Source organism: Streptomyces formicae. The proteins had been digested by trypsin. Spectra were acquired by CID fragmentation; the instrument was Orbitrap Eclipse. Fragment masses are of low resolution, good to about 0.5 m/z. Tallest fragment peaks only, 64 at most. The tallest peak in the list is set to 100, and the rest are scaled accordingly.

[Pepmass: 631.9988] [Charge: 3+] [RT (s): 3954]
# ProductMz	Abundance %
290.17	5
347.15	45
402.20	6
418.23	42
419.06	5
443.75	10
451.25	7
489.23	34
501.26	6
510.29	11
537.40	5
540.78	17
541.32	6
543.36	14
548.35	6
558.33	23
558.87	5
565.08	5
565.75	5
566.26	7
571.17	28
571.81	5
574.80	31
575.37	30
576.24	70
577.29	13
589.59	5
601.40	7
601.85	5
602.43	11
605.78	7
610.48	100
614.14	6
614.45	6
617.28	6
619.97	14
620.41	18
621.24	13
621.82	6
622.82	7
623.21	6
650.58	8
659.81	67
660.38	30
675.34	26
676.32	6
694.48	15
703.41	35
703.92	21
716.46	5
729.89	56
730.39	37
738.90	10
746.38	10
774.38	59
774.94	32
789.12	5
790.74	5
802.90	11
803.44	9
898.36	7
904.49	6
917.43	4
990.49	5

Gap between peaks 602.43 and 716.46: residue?
For a gap of 114.03, the match is asparagine (N), with residue mass 114.04.

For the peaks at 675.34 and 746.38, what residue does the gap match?
Taking the difference yields 71.04, in agreement with alanine (A), residue mass 71.04.

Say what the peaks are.
290.17 [y2] | 347.15 [y3] | 418.23 [y4] | 489.23 [y5] | 576.24 [y6] | 675.34 [y7] | 746.38 [y8] | 990.49 [y10] | 602.43 [b3] | 716.46 [b4] | 803.44 [b5] | 904.49 [b6] | 510.29 [b7++] | 574.80 [b8++] | 610.48 [b9++] | 659.81 [b10++] | 738.90 [b12++] | 774.38 [b13++] | 802.90 [b14++] | 558.33 [y6-H2O] | 565.75 [b8-H2O++] | 729.89 [b12-H2O++] | 694.48 [b11-H2O++ or y14-H2O++] | 703.41 [y14++ or b11++] | 419.06 [y4 13C] | 577.29 [y6 13C] | 676.32 [y7 13C]

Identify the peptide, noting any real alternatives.
(+304.21)-ALLNSTDEAVSAAGDR
Confidence in the match: 99%
Lower-ranked matches: none

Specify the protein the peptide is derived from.
Septation ring formation regulator EzrA (J4032_28555, A0ABY3WS09), residues 352 to 367; number of other genes with the same peptide: 1.